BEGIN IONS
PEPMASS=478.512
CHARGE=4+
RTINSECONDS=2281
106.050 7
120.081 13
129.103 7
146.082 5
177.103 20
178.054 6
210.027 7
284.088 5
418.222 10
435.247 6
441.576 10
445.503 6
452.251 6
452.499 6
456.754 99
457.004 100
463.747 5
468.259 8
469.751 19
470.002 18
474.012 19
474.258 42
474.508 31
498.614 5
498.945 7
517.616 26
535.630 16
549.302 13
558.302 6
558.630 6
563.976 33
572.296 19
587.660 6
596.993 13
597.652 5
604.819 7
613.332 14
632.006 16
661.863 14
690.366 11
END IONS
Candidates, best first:
#1 GFRGPGPQLRRGWRPSS (prob. 90%)
PTMs: none; Theoretical neutral mass: 1910.0136 Da; Share of listed intensity explained: 37%; Cleavages seen: 4 of 16; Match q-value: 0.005; Protein: Chromogranin-A (CHGA, P10645); Taxon: Homo sapiens
Marked peaks: 106.050: y1, 498.614: y13(3+), 517.616: y14(3+), 418.222: b4, 572.296: b6, 549.302: y9-NH3(2+), 613.332: y10-NH3(2+), 661.863: y11-NH3(2+), 690.366: y12-NH3(2+), 177.103: a2, 474.012: prec-H2O(4+), 474.258: prec-NH3(4+), 120.081: F immonium, 474.508: prec-NH3(4+) M+1, 498.945: y13(3+) M+1

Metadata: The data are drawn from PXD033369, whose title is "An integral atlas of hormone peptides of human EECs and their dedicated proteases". Source species: Homo sapiens. Recorded for this sample: genotype: wild type. A protease was not used on the sample before the peptides were measured. Tandem mass spectra were obtained on Orbitrap Exploris 480.